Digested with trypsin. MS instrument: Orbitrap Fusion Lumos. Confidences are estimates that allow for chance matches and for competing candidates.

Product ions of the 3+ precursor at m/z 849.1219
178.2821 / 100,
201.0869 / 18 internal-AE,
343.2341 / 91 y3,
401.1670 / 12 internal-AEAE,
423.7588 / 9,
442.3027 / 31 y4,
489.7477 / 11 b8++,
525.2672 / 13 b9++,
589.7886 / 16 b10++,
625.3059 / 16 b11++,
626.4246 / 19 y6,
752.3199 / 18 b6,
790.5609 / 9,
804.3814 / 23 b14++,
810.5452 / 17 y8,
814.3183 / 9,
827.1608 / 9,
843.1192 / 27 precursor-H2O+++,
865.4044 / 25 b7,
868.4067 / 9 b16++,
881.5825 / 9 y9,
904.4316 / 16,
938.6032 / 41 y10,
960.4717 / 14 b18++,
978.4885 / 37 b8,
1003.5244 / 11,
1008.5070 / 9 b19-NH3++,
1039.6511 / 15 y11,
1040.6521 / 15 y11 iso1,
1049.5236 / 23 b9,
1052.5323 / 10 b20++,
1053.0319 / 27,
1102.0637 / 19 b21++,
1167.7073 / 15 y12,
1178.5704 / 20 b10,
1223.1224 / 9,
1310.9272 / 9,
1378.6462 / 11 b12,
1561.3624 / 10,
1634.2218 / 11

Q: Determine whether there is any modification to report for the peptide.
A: No modifications to list.

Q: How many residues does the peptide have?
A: Residues: 24.

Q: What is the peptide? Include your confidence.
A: HEQIDELIAEAEQTGAAILAVPVK (confidence 0.99)

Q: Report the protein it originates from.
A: 2-C-methyl-D-erythritol 4-phosphate cytidylyltransferase (ispD, Q06755), residues 112 to 135.

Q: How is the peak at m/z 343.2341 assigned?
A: The identity of the m/z 343.2341 peak is y3: the last 3 residues (PVK), charge 1+.

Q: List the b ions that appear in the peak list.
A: b6, b7, b8, b9, b10, b11, b12, b14, b16, b18, b20 and b21.